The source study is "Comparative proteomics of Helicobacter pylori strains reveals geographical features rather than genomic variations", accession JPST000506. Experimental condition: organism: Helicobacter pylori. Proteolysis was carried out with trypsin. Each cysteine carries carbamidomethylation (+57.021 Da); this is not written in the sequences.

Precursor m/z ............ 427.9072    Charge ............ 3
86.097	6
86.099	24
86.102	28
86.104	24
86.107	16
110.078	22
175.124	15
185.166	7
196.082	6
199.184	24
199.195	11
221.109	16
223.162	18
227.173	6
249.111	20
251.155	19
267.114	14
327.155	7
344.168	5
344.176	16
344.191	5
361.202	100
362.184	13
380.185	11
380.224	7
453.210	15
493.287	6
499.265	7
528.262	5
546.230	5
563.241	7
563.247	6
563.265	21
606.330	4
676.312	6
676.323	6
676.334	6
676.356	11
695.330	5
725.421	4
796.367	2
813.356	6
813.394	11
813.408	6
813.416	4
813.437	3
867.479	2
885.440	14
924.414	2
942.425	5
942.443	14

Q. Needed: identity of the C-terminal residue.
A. R, that is, arginine.

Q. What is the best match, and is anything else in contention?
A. IIIEHLSDWR - confident, 99%

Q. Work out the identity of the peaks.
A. [(175.124, "y1"), (361.202, "y2"), (563.265, "y4"), (676.334, "y5"), (813.394, "y6"), (942.443, "y7"), (528.262, "y8++"), (227.173, "b2"), (344.176, "y2-NH3"), (546.230, "y4-NH3"), (796.367, "y6-NH3"), (924.414, "y7-H2O"), (199.184, "a2"), (362.184, "internal-IEH-H2O"), (380.185, "internal-IEH"), (453.210, "internal-HLSD"), (86.097, "imm. L/I")]

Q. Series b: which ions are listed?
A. b2.

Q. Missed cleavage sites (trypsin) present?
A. It has none.

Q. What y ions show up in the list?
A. y1, y2, y4, y5, y6, y7 and y8.

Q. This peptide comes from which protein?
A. Dihydroorotase (pyrC, P56465, Helicobacter pylori), residues 163 to 172.